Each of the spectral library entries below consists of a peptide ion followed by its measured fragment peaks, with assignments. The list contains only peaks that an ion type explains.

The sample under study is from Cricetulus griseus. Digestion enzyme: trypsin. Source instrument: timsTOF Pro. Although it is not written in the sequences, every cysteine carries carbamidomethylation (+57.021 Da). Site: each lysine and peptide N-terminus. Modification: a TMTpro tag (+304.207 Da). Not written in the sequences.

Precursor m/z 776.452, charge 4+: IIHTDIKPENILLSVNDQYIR
110.073 449 imm. H
136.075 100 imm. Y
175.119 174 y1
239.115 75 internal HT
341.148 77 internal PEN
418.299 69 b1
531.380 131 b2
579.327 247 y4
666.074 82 b12^3
808.388 135 y6
884.505 208 b5
885.525 163 b10^2
907.461 114 y7
942.070 50 b11^2
994.490 324 y8
1107.580 137 y9
1429.896 999 b7
1752.020 208 b10-18
1770.033 840 b10
1855.124 231 a11
1883.135 485 b11
1996.206 175 b12
2178.302 206 b14-18
Confidence in the match: 99%

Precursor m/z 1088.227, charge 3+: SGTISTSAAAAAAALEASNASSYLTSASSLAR
136.078 66 imm. Y
143.082 209 internal AA
175.117 190 y1
214.120 89 internal AAA
446.269 35 y4
533.303 95 y5
663.398 87 b4
691.373 106 y7
792.416 159 y8
851.492 47 b6
905.505 143 y9
991.536 241 b8-18
1009.554 160 b8
1068.569 49 y10
1080.591 720 b9
1151.618 666 b10
1222.666 955 b11
1242.629 94 y12
1293.676 999 b12
1313.669 34 y13
1364.726 985 b13
1435.781 697 b14
1548.854 323 b15
1677.909 35 b16
Confidence in the match: 99%

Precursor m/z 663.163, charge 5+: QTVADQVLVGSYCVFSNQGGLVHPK
110.072 247 imm. H
120.080 591 imm. F
136.075 999 imm. Y
315.127 39 internal ADQ
405.280 22 a1
433.271 110 b1
451.319 82 y1
506.313 52 y7^2
516.308 84 b2-18
534.318 260 b2
548.370 413 y2
605.394 41 a3
633.385 266 b3
667.420 34 y3-18
670.877 40 y10^2
685.432 69 y3
704.424 105 b4
819.452 247 b5
947.509 146 b6
1046.580 47 b7
1487.820 56 y11
1586.914 30 y12
Confidence in the match: 99%